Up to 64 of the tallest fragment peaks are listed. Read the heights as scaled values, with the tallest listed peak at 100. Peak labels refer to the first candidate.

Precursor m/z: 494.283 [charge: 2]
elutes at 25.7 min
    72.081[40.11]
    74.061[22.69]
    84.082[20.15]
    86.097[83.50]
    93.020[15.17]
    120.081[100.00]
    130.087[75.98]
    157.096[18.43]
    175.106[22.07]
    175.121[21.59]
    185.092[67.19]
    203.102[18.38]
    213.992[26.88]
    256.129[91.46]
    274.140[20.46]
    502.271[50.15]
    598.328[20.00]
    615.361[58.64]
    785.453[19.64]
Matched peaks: 175.121 (y1); 502.271 (y5); 615.361 (y6); 785.453 (y8); 203.102 (b2); 274.140 (b3); 598.328 (y6-NH3); 185.092 (b2-H2O); 256.129 (b3-H2O); 74.061 (a1); 175.106 (a2); 72.081 (imm. V); 86.097 (imm. L/I)
ID: TTAVLAQGAR 0.99
Chemical formula: C41H74N14O14
Matched intensity: 68%
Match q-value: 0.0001
Neutral mass: 986.551 Da
Residues the ladder does not order: A6-A9

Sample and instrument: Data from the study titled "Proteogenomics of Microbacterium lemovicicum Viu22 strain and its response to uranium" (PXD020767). Sample source (organism): Microbacterium sp. LEw-1055. Conditions of this sample: strain: Viu22. Cleaved with trypsin. Source instrument: Q Exactive HF.